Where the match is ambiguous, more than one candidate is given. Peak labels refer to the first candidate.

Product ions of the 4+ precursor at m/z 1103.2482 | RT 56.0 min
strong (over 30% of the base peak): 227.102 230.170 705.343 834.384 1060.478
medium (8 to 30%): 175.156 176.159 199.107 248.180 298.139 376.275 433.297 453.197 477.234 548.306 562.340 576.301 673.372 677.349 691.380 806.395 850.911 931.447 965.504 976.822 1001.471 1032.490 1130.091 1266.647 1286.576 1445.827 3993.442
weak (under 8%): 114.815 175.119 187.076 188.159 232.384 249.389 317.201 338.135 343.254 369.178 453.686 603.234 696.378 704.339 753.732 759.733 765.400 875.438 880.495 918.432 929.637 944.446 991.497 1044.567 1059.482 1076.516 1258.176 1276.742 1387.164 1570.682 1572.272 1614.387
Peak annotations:
| m/z | ion |
|---|---|
| 376.275 | y1 +K[TMT6plex] |
| 433.297 | y2 +G |
| 562.340 | y3 +E |
| 691.380 | y4 +E |
| 317.201 | b1 +[TMT6plex]-S |
| 477.234 | b2 +C[Carbamidomethyl] |
| 576.301 | b3 +V |
| 705.343 | b4 +E |
| 834.384 | b5 +E |
| 931.447 | b6 +P |
| 1060.478 | b7 +E |
| 1286.576 | b9 +PE |
| 673.372 | y4-H2O |
| 875.438 | y6-H3PO4 |
| 548.306 | a3 |
| 677.349 | a4 |
| 806.395 | a5 |
| 1032.490 | a7 |
| 199.107 | int EP-CO |
| 227.102 | int EP |
| 298.139 | int PEA |
| 369.178 | int PEAA |
| 453.197 | int EPEP |
| 230.170 | intact tag |
Best hit: [TMT6plex]-SC[Carbamidomethyl]VEEPEPEPEAAEGDGDK[TMT6plex]K[TMT6plex]GNAEGS[Phospho]S[Phospho]DEEGK[TMT6plex], 90%
Elemental formula: C164[13C]16H287N41[15N]4O76P2S; Calculated mass: 4408.9590 Da; Precursor mass error: +1.1 ppm; Cleavages seen: 12 of 31; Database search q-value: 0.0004; Neutral mass: 4408.964 Da

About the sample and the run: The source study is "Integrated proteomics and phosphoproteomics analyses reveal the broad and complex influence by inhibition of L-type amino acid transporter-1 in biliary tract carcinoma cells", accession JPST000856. Species sampled: Homo sapiens. Digestion protease: trypsin. Measurements were performed with Q Exactive as the instrument.